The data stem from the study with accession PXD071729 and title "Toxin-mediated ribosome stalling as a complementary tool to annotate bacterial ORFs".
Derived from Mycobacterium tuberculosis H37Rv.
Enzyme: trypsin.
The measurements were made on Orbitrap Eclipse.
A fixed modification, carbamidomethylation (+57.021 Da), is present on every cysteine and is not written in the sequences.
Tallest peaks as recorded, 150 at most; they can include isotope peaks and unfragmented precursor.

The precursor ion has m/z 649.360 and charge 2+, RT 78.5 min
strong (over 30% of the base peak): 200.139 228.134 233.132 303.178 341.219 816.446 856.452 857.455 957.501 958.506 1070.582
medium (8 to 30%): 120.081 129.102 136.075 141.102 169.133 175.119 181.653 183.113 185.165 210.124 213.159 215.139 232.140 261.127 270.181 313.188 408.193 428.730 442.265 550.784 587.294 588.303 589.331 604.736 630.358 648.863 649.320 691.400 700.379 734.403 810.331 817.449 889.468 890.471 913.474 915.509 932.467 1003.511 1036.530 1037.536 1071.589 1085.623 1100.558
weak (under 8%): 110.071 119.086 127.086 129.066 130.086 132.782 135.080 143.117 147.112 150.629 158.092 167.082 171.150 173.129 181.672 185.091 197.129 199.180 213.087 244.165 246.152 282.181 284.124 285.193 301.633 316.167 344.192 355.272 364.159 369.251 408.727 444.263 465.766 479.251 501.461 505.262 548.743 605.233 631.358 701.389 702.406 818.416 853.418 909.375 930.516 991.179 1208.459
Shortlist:
#1 NLITPELVDQR (confident, 99%)
Modifications: none | Theoretical neutral mass: 1296.7038 Da | Explained intensity: 45% | Bonds covered: 6 of 10 | Organism: Mycobacterium tuberculosis | Precursor neutral mass: 1296.705 Da
Peak annotations: 158.09 -> y1-NH3; 175.12 -> y1; 185.17 -> int LV-CO; 197.13 -> int IT-H2O; 200.14 -> a2; 210.12 -> b2-H2O; 213.16 -> int LV; 215.14 -> int IT; 228.13 -> b2; 303.18 -> y2; 341.22 -> b3; 428.73 -> y7^2+; 442.27 -> b4; 479.25 -> y8^2+; 630.36 -> y5; 631.36 -> y5 M+1; 856.45 -> y7; 857.46 -> y7 M+1; 957.50 -> y8; 958.51 -> y8 M+1; 1070.58 -> y9; 1071.59 -> y9 M+1